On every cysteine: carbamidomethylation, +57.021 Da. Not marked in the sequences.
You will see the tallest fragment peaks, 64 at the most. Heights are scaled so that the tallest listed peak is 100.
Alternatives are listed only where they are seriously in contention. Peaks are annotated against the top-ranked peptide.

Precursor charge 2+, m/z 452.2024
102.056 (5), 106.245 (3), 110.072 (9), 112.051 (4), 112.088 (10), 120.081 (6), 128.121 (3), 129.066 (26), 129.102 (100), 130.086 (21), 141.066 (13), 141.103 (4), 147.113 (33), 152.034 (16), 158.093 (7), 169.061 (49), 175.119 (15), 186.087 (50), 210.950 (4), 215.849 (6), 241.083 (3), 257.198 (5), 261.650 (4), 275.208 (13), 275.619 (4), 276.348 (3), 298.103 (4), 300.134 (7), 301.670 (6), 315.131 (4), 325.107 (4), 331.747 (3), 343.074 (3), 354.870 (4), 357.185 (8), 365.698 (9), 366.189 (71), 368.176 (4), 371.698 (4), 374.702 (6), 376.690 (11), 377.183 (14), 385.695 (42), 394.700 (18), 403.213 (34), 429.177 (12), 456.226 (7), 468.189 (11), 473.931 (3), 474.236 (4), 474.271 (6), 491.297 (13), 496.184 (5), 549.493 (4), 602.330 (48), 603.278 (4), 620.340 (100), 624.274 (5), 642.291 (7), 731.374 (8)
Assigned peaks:
mz,ion
129.102,y1-H2O+
620.340,y5-H3PO4+
186.087,b2+
169.061,b2-NH3+
403.213,parent-H3PO4++
147.113,y1+
130.086,y1-NH3+
491.297,y4-H3PO4+
275.208,y2+
158.093,a2+
374.702,y6-H3PO4++
120.081,immonium F
102.056,immonium E
257.198,y2-H2O+
315.131,b3+
298.103,b3-NH3+
Suggested sequence: GQES(ph)FKK
Match confidence: 99%
PTMs: phosphorylation on S4; Formula: C36H59N10O15P; Precursor mass error: +0.4 ppm; Explained intensity: 50%; Observed mass: 902.390 Da; Order not fixed by the main ion series: G1-Q2, S4-F5

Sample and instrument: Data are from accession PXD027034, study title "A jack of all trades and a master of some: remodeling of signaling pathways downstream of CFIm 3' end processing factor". This sample is of Homo sapiens origin. The sample: material: cultured cells (cell line). These spectra were measured on Q Exactive HF.